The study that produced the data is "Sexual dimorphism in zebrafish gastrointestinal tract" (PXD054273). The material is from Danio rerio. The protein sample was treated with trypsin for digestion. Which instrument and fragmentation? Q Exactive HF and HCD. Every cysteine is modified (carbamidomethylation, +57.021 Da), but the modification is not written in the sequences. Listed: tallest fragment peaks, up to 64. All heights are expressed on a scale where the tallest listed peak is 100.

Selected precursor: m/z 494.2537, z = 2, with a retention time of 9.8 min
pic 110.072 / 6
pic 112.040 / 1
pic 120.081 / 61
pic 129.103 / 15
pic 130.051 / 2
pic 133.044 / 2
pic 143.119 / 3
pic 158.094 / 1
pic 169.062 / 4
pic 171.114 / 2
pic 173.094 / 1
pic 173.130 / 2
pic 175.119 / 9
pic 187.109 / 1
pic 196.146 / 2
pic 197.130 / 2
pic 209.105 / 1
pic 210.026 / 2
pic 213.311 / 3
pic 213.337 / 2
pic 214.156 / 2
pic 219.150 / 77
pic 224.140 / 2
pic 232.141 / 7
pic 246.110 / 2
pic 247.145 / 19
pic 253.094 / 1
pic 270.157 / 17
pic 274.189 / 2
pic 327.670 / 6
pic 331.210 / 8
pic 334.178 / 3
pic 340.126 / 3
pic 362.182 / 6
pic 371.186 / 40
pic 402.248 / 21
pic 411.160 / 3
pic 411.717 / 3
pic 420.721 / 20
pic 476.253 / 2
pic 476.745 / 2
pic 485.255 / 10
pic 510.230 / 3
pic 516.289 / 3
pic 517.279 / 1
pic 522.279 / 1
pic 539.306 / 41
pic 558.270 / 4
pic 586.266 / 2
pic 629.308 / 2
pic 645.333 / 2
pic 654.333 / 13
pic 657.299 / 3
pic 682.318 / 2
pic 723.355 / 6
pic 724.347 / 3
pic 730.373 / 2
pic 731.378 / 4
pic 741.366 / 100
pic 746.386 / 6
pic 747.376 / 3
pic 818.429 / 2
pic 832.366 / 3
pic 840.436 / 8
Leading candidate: FVSDHAVGR
Confidence: firm, 99%
Close rivals: n/a
Chemical formula: C43H66N14O13; Calculated mass: 986.4934 Da; Mass error: -0.5 ppm; Explained intensity: 86%; Bond coverage: 8 of 8; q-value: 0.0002; Taxon: Danio rerio
Fragment annotation: 741.37 y7, 219.15 a2, 120.08 immonium F, 539.31 y5, 371.19 y7(2+), 402.25 y4, 420.72 y8(2+), 247.15 b2, 270.16 y5(2+), 654.33 y6, 485.26 precursor-H2O(2+), 175.12 y1, 840.44 y8, 331.21 y3, 232.14 y2, 362.18 y7-H2O(2+), 110.07 immonium H, 327.67 y6(2+), 723.36 y7-H2O, 558.27 a5, 411.16 internal SDHA, 411.72 y8-H2O(2+), 340.13 internal SDH, 657.30 b6, 334.18 b3, 143.12 internal AV-CO, 586.27 b5, 171.11 internal AV, 629.31 a6, 522.28 y5-NH3, 209.11 internal HA, 187.11 internal VS, 158.09 y1-NH3, 253.09 internal DH